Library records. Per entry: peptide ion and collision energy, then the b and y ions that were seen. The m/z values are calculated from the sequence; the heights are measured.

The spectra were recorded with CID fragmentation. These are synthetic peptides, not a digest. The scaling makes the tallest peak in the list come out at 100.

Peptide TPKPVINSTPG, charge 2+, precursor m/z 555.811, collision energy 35
173.0921 32 y2
199.1077 1 b2
262.1656 1 b5^2
274.1397 2 y3
327.2027 2 b3
361.1718 1 y4
375.7291 1 b7^2
419.2451 2 b8^2
424.2554 1 b4
469.7689 8 b9^2
475.2147 2 y5
505.2875 1 y10^2
523.3239 2 b5
588.2988 1 y6
636.4079 5 b6
687.3672 1 y7
750.4509 3 b7
784.4199 2 y8
837.4828 4 b8
912.5149 1 y9
938.5306 100 b9

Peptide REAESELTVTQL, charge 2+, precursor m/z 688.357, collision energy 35
260.1605 6 y2
286.1510 1 b2
357.1881 1 b3
361.2082 31 y3
408.1983 1 b7^2
458.7222 6 b8^2
460.2766 9 y4
486.2307 5 b4
508.2564 7 b9^2
558.7802 25 b10^2
561.3243 11 y5
573.2627 8 b5
622.8095 100 b11^2
674.4083 3 y6
702.3053 6 b6
803.4509 1 y7
815.3893 25 b7
890.4829 2 y8
916.4371 24 b8
1015.5055 80 b9
1019.5255 1 y9
1090.5626 1 y10
1116.5531 20 b10
1244.6117 1 b11

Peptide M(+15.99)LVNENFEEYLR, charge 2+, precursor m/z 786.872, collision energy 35
261.1267 9 b2
288.2030 7 y2
360.1952 40 b3
451.2664 17 y3
474.2381 5 b4
485.7351 1 y7^2
550.2563 1 y8^2
580.3090 20 y4
603.2807 13 b5
656.8120 6 y10^2
709.3515 24 y5
713.3541 1 y11^2
717.3236 5 b6
856.4199 20 y6
864.3920 4 b7
970.4629 38 y7
993.4346 7 b8
1099.5055 24 y8
1122.4772 8 b9
1213.5483 100 y9
1285.5405 4 b10
1312.6168 38 y10
1398.6246 6 b11
1425.7009 2 y11

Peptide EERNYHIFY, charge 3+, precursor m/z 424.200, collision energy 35
182.0812 100 y1
208.1004 1 b3^2
259.0925 1 b2
265.1219 1 b4^2
290.1499 1 y4^2
329.1496 10 y2
346.6536 1 b5^2
371.6816 1 y5^2
415.1830 15 b6^2
415.1936 15 b3
428.7030 1 y6^2
442.2336 2 y3
471.7250 12 b7^2
506.7536 1 y7^2
529.2365 1 b4
545.2593 85 b8^2
571.2749 5 y8^2
579.2925 1 y4
692.2998 1 b5
742.3559 1 y5
829.3588 1 b6
942.4428 1 b7

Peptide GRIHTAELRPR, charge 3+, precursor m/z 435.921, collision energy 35
136.5895 1 y2^2
164.1106 1 b3^2
175.1190 4 y1
214.1299 3 b2
232.6400 2 b4^2
271.1821 100 y4^2
272.1717 14 y2
283.1639 5 b5^2
318.6824 3 b6^2
327.2139 3 b3
335.7034 1 y5^2
371.2219 2 y6^2
383.2037 3 b7^2
421.7458 21 y7^2
428.2728 2 y3
464.2728 6 b4
490.2752 9 y8^2
517.7963 5 b9^2
541.3569 2 y4
546.8173 20 y9^2
565.3205 2 b5
566.3227 7 b10^2
624.8678 2 y10^2
636.3576 2 b6
670.3995 2 y5
741.4366 1 y6
765.4002 27 b7
842.4843 1 y7
878.4843 1 b8
979.5432 1 y8

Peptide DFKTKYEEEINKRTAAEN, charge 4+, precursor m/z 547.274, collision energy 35
196.1024 1 b3^2
207.4516 1 b5^3
246.6263 1 b4^2
261.8060 1 b6^3
262.1034 1 y2
263.1026 3 b2
301.8263 1 y8^3
304.8203 1 b7^3
310.6738 1 b5^2
331.1668 1 y6^2
333.1405 1 y3
339.5210 1 y9^3
382.5352 1 y10^3
390.8486 1 b9^3
391.1976 1 b3
395.2143 1 y7^2
404.1776 1 y4
425.5493 1 y11^3
428.5433 1 b10^3
452.2358 1 y8^2
456.7267 2 b7^2
466.5576 2 b11^3
468.5636 1 y12^3
492.2453 5 b4
508.7778 3 y9^2
509.2560 3 b12^3
521.2480 3 b8^2
522.9180 4 y13^3
573.2991 2 y10^2
585.7693 4 b9^2
599.2989 11 y15^3
618.6512 4 b15^3
620.3402 6 b5
637.8204 11 y11^2
642.3113 100 b10^2
642.3303 100 b16^3
699.3328 3 b11^2
702.3417 5 y12^2
763.3803 1 b12^2
783.4036 3 b6
783.8734 3 y13^2
789.4213 1 y7
841.4308 1 b13^2
847.9208 1 y14^2
898.4447 2 y15^2
903.4643 1 y8
912.4462 1 b7
927.4733 1 b15^2
962.4922 1 y16^2
1016.5483 1 y9
1027.5131 1 b17^2
1036.0264 1 y17^2
1041.4888 1 b8
1145.5909 1 y10
1170.5314 1 b9
1274.6335 1 y11
1283.6154 1 b10
1397.6583 1 b11

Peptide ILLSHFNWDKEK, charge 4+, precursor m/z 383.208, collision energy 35
135.4216 1 y3^3
138.5813 1 y2^2
173.7639 1 y4^3
202.6288 1 y3^2
235.7904 1 y5^3
273.8047 1 y6^3
276.1554 1 y2
282.6788 1 b5^2
322.8275 1 y7^3
418.8925 1 b10^3
427.2915 1 b4
435.2192 100 y10^3
461.9067 3 b11^3
506.2742 1 b8^2
519.2773 3 y4
563.7877 1 b9^2
564.3504 1 b5
595.7831 38 y9^2
652.3251 11 y10^2
692.3564 1 b11^2
705.3566 1 y5
711.4188 1 b6
819.3995 1 y6
825.4617 1 b7
966.4680 1 y7
1126.5680 1 b9

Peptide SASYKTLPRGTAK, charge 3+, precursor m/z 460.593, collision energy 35
147.1128 4 y1
159.0764 9 b2
160.1024 1 y3^2
218.1499 1 y2
246.1084 4 b3
269.1370 1 b5^2
315.1901 4 y6^2
319.1976 1 y3
319.6609 1 b6^2
371.7321 4 y7^2
376.2029 1 b7^2
376.2191 1 y4
409.1718 3 b4
422.2560 23 y8^2
424.7292 2 b8^2
486.3035 31 y9^2
502.7798 2 b9^2
531.2905 1 b10^2
532.3202 1 y5
537.2667 1 b5
567.8351 24 y10^2
581.8144 4 b11^2
611.3511 100 y11^2
617.3329 34 b12^2
629.3729 9 y6
638.3144 4 b6
646.8697 7 y12^2
742.4570 2 y7
751.3985 1 b7
843.5047 9 y8
848.4512 1 b8
971.5997 1 y9
1004.5524 1 b9

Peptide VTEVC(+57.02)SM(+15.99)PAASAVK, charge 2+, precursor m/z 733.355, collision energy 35
246.1812 3 y2
317.2183 5 y3
322.1923 1 y7^2
330.1660 14 b3
404.2504 34 y4
429.2344 17 b4
439.2260 1 y9^2
475.2875 12 y5
519.2413 8 y10^2
546.3246 2 y6
568.7756 12 y11^2
589.2650 11 b5
633.2969 20 y12^2
643.3774 94 y7
676.2971 4 b6
683.8207 12 y13^2
790.4128 19 y8
823.3325 37 b7
877.4448 49 y9
920.3852 1 b8
991.4223 7 b9
1037.4755 100 y10
1062.4595 32 b10
1136.5438 28 y11
1149.4915 6 b11
1220.5286 7 b12
1265.5864 8 y12
1319.5970 17 b13
1366.6342 1 y13

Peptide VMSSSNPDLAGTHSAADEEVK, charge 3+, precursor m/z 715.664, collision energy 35
231.1162 3 b2
246.1812 1 y2
310.1503 1 y5^2
318.1482 1 b3
375.2238 1 y3
405.1802 1 b4
424.7034 1 y8^2
492.2122 1 b5
493.2329 1 y9^2
504.2664 1 y4
543.7567 1 y10^2
572.2675 2 y11^2
606.2552 2 b6
607.7860 2 y12^2
619.2933 1 y5
649.2957 1 b13^2
664.3281 2 y13^2
690.3304 1 y6
721.8416 1 y14^2
728.3303 1 b15^2
761.3676 1 y7
763.8488 1 b16^2
770.3679 17 y15^2
818.3349 1 b8
821.3623 1 b17^2
827.3893 4 y16^2
848.3996 1 y8
870.9054 8 y17^2
885.8836 1 b18^2
914.4214 8 y18^2
931.4189 1 b9
950.4049 2 b19^2
957.9374 100 y19^2
985.4585 1 y9
999.9391 1 b20^2
1002.4561 1 b10
1023.4576 3 y20^2
1059.4775 1 b11
1086.5062 1 y10
1143.5277 1 y11
1160.5253 1 b12
1214.5648 1 y12
1327.6488 1 y13
1827.8356 1 y18

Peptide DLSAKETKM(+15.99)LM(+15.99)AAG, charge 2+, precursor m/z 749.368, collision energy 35
218.1135 1 y3
229.1183 11 b2
316.1503 11 b3
365.1489 8 y4
373.1900 2 b7^2
377.1853 1 y7^2
387.1874 10 b4
437.2375 1 b8^2
478.2330 10 y5
492.2305 3 y9^2
510.7552 3 b9^2
515.2824 13 b5
556.2780 19 y10^2
567.2972 4 b10^2
591.7965 17 y11^2
625.2684 12 y6
635.3125 43 y12^2
640.8149 27 b11^2
644.3250 78 b6
676.3334 63 b12^2
691.8546 68 y13^2
711.8520 100 b13^2
753.3633 1 y7
854.4110 39 y8
873.4677 26 b8
983.4536 42 y9
1020.5031 10 b9
1111.5486 18 y10
1133.5870 27 b10
1182.5857 4 y11
1269.6177 3 y12
1280.6224 2 b11

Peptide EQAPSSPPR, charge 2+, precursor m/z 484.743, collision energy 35
175.1190 2 y1
258.1085 4 b2
272.1479 5 y5^2
272.1717 5 y2
320.6743 53 y6^2
329.1456 9 b3
356.1928 17 y7^2
369.2245 100 y3
420.2221 1 y8^2
426.1983 2 b4
456.2565 13 y4
543.2885 5 y5
600.2624 3 b6
640.3413 41 y6
697.3151 1 b7
711.3784 11 y7
794.3679 2 b8

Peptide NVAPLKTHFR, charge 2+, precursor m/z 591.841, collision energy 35
175.1190 7 y1
214.1186 71 b2
285.1557 66 b3
312.1974 1 b6^2
322.1874 14 y2
344.6981 3 y5^2
362.7213 1 b7^2
382.2085 4 b4
401.2401 9 y6^2
431.2507 3 b8^2
459.2463 24 y3
495.2926 6 b5
560.2939 56 y4
623.3875 2 b6
688.3889 23 y5
724.4352 5 b7
801.4730 7 y6
861.4941 3 b8
898.5258 100 y7
969.5629 20 y8
1008.5625 2 b9